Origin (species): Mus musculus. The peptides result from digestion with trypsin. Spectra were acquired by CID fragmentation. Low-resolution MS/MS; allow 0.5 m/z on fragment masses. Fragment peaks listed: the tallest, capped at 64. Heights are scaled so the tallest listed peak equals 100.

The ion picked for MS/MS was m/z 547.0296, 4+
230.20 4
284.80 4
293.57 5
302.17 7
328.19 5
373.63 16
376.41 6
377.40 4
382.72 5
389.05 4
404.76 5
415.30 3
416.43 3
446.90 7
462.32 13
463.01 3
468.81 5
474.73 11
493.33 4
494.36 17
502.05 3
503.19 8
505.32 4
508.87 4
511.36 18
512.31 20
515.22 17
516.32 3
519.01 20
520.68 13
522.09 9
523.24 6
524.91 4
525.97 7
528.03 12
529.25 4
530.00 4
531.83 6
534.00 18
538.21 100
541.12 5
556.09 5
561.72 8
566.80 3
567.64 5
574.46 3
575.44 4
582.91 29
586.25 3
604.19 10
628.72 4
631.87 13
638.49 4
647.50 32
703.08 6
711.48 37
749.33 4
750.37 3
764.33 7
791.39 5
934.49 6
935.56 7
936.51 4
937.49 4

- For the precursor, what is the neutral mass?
  2184.089 Da, from (m/z − 1.00728) × 4.

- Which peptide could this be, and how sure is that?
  {"[TMT6plex]-DASTC[Carbamidomethyl]QEQLDEFRK[TMT6plex]": "very high, 99%"}

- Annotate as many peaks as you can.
  y9++ = 711.48; y8++ = 647.50; y7++ = 582.91; y6++ = 519.01; b7++ = 511.36; y2-NH3 = 515.22; y5++ = 462.32; b9++ = 631.87; y10+++ = 528.03; y9+++ = 474.73; b4 = 604.19; y11+++ = 561.72; b3 = 503.19; b5 = 764.33; b4-H2O = 586.25; y2-NH3 iso1 = 516.32

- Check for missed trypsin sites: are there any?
  1 missed: after R13.